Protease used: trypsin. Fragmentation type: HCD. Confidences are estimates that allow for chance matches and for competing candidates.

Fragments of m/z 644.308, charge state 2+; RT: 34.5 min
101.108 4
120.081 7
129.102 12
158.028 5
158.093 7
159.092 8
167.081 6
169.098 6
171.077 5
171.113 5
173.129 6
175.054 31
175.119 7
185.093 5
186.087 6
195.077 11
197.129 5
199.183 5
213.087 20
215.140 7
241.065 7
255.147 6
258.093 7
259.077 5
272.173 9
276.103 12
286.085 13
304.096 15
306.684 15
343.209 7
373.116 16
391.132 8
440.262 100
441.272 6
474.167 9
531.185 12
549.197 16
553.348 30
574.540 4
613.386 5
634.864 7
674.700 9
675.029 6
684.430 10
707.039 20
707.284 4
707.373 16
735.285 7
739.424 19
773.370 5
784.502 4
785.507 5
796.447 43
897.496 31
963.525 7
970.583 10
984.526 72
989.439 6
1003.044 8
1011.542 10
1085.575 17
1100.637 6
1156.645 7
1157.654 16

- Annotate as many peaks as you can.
  440.262: y4, 984.526: y9, 796.447: y7, 897.496: y8, 175.054: a1, 553.348: y5, 739.424: y6, 1085.575: y10, 549.197: b5, 373.116: b3-H2O, 304.096: b2, 286.085: b2-H2O, 276.103: a2, 531.185: b5-H2O, 272.173: y2, 474.167: b4-H2O, 391.132: b3, 159.092: imm W, 158.093: y1-NH3, 175.119: y1, 343.209: y3, 169.098: PA internal, 255.147: y2-NH3

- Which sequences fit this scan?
  (+42.01)-C(+57.02)TSTGWIPAPR
ID confidence: 99%

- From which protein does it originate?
  Complement factor H (CFH, P08603), residues 309 to 319.